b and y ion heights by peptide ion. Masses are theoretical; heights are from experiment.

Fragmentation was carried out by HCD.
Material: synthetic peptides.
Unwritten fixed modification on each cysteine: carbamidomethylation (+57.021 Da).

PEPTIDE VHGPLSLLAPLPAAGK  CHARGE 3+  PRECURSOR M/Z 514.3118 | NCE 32
204.134 [3] <y2> / 222.134 [3] <y5 2+> / 237.135 [5] <b2> / 275.171 [9] <y3> / 294.156 [3] <b3> / 327.203 [28] <y7 2+> / 346.208 [3] <y4> / 352.708 [7] <b7 2+> / 362.721 [6] <y8 2+> / 409.250 [3] <b8 2+> /
443.261 [100] <y5> / 504.293 [4] <b5> / 556.345 [10] <y6> / 591.325 [17] <b6> / 653.398 [90] <y7> / 704.409 [65] <b7> / 724.435 [24] <y8> / 817.493 [22] <b8> / 837.519 [5] <y9> / 888.530 [9] <b9>

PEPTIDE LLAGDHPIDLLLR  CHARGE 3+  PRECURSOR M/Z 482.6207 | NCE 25
227.175 [10] <b2> / 420.271 [1] <y7 2+> / 488.801 [3] <y8 2+> / 514.371 [1] <y4> / 574.825 [7] <y10 2+> / 610.343 [100] <y11 2+> / 666.885 [20] <y12 2+> / 839.535 [7] <y7>

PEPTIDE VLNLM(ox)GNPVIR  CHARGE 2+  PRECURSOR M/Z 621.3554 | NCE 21
175.119 [15] <y1> / 213.160 [21] <b2> / 288.203 [7] <y2> / 327.203 [30] <b3> / 440.287 [15] <b4> / 484.324 [36] <y4> / 515.279 [100] <y9 2+> / 571.821 [21] <y10 2+> / 587.322 [11] <b5> / 598.367 [7] <y5> /
644.344 [5] <b6> / 655.389 [36] <y6> / 758.387 [11] <b7> / 802.424 [55] <y7> / 915.508 [21] <y8> / 1029.551 [35] <y9> / 1067.592 [11] <b10>

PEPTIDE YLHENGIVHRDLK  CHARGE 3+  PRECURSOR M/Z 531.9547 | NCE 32
147.113 [19] <y1> / 260.197 [38] <y2> / 277.155 [8] <b2> / 334.696 [6] <y5 2+> / 384.230 [8] <y6 2+> / 414.214 [13] <b3> / 532.270 [63] <b9 2+> / 543.256 [3] <b4> / 590.825 [18] <y10 2+> / 659.355 [100] <y11 2+> /
667.834 [33] <b11 2+> / 668.384 [23] <y5> / 714.321 [13] <b6> / 715.897 [9] <y12 2+> / 767.452 [18] <y6> / 827.405 [7] <b7> / 1051.601 [8] <y9> / 1180.643 [4] <y10>

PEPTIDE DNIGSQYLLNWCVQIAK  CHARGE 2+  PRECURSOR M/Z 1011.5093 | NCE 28
147.113 [11] <y1> / 218.150 [39] <y2> / 230.077 [69] <b2> / 331.234 [30] <y3> / 343.161 [19] <b3> / 400.183 [20] <b4> / 459.293 [33] <y4> / 487.215 [9] <b5> / 558.361 [16] <y5> / 615.273 [11] <b6> /
718.392 [45] <y6> / 778.337 [26] <b7> / 891.421 [17] <b8> / 896.974 [11] <y15 2+> / 904.471 [50] <y7> / 1004.505 [12] <b9> / 1018.514 [100] <y8> / 1118.548 [2] <b10> / 1131.598 [85] <y9> / 1244.682 [56] <y10> /
1304.627 [8] <b11> / 1407.745 [49] <y11> / 1535.804 [13] <y12> / 1622.836 [8] <y13> / 1679.857 [13] <y14>